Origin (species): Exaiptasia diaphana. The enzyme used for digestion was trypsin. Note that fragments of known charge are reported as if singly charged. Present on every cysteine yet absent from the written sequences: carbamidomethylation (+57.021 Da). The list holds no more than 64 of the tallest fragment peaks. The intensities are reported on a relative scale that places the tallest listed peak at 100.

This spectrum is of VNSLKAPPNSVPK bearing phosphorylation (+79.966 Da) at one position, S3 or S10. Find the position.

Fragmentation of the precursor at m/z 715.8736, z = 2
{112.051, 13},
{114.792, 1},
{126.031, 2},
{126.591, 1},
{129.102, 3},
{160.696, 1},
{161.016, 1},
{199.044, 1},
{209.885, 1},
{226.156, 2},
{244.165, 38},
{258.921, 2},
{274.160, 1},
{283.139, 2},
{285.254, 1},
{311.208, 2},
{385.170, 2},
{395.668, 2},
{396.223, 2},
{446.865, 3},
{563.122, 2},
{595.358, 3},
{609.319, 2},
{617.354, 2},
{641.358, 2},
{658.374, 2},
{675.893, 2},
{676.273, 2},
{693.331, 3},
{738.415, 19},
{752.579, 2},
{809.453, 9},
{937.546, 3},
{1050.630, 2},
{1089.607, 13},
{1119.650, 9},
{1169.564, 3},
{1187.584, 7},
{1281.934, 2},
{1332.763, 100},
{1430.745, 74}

Looking at b6 at 693.331, y7 at 738.415 and y8 at 809.453, the match is with S3, not with S10. The modification is assigned to S3: VNS[Phospho]LKAPPNSVPK.

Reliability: 0.99
Interpreted peaks: 129.102 y1-H2O, 226.156 y2-H2O, 244.165 y2, 283.139 b3-H3PO4, 396.223 b4-H3PO4, 595.358 b6-H3PO4, 609.319 y11^2, 617.354 y12-H3PO4^2, 641.358 y6, 693.331 b6, 738.415 y7, 809.453 y8, 937.546 y9, 1050.630 y10, 1089.607 b11-H3PO4, 1119.650 y11-H3PO4, 1169.564 b11-H2O, 1187.584 b11, 1430.745 p